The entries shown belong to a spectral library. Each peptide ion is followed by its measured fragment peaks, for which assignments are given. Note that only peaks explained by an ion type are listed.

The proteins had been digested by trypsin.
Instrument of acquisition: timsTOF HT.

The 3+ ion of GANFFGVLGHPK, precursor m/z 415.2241
211.117 ... 0.07 (y4-NH3^2+)
244.164 ... 0.08 (y2)
262.118 ... 0.09 (int NF)
354.216 ... 0.07 (y7^2+)
438.244 ... 0.17 (y4)
520.209 ... 0.06 (b5-NH3)
551.327 ... 1.00 (y5)
650.406 ... 0.07 (y6)
707.415 ... 0.52 (y7)
854.485 ... 0.35 (y8)
Conf.: confident, 99%

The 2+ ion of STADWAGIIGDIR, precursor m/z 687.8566
288.204 ... 0.23 (y2)
373.154 ... 0.08 (int ADW)
375.150 ... 0.20 (b4)
460.256 ... 0.10 (y4)
533.235 ... 0.23 (a5)
561.237 ... 0.09 (b5)
573.335 ... 0.45 (y5)
614.258 ... 0.15 (b6-H2O)
632.270 ... 0.24 (b6)
678.857 ... 0.09 (precursor-H2O^2+)
743.439 ... 1.00 (y7)
784.374 ... 0.07 (b8-H2O)
802.370 ... 0.08 (b8)
814.479 ... 0.75 (y8)
915.443 ... 0.10 (b9)
1000.559 ... 0.17 (y9)
1115.585 ... 0.11 (y10)
Conf.: confident, 99%

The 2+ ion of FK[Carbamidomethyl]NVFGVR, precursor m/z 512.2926
316.167 ... 0.06 (b2-NH3)
331.206 ... 0.03 (y3)
430.242 ... 0.02 (y7-NH3^2+)
447.235 ... 0.06 (b3)
478.276 ... 0.15 (y4)
518.306 ... 0.01 (a4)
546.305 ... 0.03 (b4)
577.345 ... 0.14 (y5)
674.357 ... 0.03 (y6-NH3)
691.389 ... 0.77 (y6)
876.510 ... 0.26 (y7)
1023.576 ... 1.00 (precursor)
Conf.: probable, 85%